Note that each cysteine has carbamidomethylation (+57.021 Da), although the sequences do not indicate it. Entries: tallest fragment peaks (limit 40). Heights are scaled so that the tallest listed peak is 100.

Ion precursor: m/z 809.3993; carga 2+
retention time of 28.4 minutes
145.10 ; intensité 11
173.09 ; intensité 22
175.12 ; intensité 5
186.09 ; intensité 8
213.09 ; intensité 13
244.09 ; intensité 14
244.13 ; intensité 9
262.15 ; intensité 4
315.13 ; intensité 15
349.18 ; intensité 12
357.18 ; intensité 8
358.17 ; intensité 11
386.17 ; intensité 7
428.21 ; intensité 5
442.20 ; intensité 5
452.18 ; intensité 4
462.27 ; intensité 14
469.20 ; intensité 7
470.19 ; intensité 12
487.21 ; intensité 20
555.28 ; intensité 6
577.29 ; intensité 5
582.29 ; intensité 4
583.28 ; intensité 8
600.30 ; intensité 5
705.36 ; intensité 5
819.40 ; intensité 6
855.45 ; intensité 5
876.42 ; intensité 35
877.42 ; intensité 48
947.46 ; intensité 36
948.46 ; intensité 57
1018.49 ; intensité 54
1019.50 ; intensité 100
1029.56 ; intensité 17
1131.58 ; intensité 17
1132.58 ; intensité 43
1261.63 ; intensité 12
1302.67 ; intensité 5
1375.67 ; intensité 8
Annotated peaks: 175.12: y1 +R, 262.15: y2 +S, 349.18: y3 +S, 462.27: y4 +L, 577.29: y5 +D, 705.36: y6 +Q, 819.40: y7 +N, 876.42: y8 +G, 947.46: y9 +A, 1018.49: y10 +A, 1131.58: y11 +I, 173.09: b2 +TA, 244.13: b3 +A, 358.17: b4 +N, 487.21: b5 +E, 600.30: b6 +I, 469.20: b5-H2O, 470.19: b5-NH3, 582.29: b6-H2O, 583.28: b6-NH3, 145.10: a2, 186.09: internal-AN, 244.09: internal-NE, 315.13: internal-ANE, 357.18: internal-NEI, 386.17: internal-AANE, 428.21: internal-ANEI
Best hit: TAANEIAAGNQDLSSR
Chance of being right: 0.99
Modifications: none
Chemical formula: C64H108N22O27
Precursor error: +5.3 ppm
Bond coverage: 14 of 15
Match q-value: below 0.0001
Residues the ladder does not order: T1-A2

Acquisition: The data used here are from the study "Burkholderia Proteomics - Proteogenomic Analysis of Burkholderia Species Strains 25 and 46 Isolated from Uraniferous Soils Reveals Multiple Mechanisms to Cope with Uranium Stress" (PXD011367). Origin (species): Burkholderia sp. H5.7(2011). Cell pellets lysed in SDS buffer with freeze-thaw and bead beating; SDS-PAGE lanes cut into four sections, in-gel trypsin digestion; nanoLC C18 60 min gradient, Q Exactive HF data-dependent MS/MS; three technical replicates. Conditions of this sample: strain: SRS-46; genome: SAMN08567954; material: cells; treatment: untreated (no uranium); dose: 0 µM uranium; time: 1 day; medium: 4 M medium with 0.04% yeast extract. Protein cleavage by trypsin.